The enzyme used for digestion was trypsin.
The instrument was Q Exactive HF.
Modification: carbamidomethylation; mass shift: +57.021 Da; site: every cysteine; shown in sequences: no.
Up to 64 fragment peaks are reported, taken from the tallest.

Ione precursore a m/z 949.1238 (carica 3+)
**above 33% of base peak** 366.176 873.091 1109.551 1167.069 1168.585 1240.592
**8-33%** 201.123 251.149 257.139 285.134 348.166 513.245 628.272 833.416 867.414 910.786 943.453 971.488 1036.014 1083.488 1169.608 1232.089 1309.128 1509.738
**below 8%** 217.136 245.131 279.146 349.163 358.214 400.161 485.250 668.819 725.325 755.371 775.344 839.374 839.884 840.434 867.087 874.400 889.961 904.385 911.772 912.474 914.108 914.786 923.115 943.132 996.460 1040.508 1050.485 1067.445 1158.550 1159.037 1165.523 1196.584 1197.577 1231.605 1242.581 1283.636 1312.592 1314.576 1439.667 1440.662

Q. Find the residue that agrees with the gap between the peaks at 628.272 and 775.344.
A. Observed difference: 147.072. Matching residue: phenylalanine (F). Residue mass: 147.068.

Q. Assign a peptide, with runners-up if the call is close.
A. DIHFDFEYLRPEDKEAYNQFLR
Estimated confidence: 99%

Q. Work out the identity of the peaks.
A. [(840.434, "y6"), (1040.508, "y8"), (1283.636, "y10"), (1509.738, "y12"), (755.371, "y12++"), (833.416, "y13++"), (889.961, "y14++"), (971.488, "y15++"), (1036.014, "y16++"), (1109.551, "y17++"), (1167.069, "y18++"), (1240.592, "y19++"), (1309.128, "y20++"), (873.091, "y20+++"), (910.786, "y21+++"), (366.176, "b3"), (513.245, "b4"), (628.272, "b5"), (775.344, "b6"), (904.385, "b7"), (1067.445, "b8"), (668.819, "b10++"), (839.374, "b13++"), (1158.550, "y18-NH3++"), (1231.605, "y19-H2O++"), (1232.089, "y19-NH3++"), (348.166, "b3-H2O"), (201.123, "a2"), (485.250, "a4"), (943.132, "prec-H2O+++"), (943.453, "prec-NH3+++"), (251.149, "int. IH"), (257.139, "int. HF-CO"), (285.134, "int. HF"), (400.161, "int. HFD")]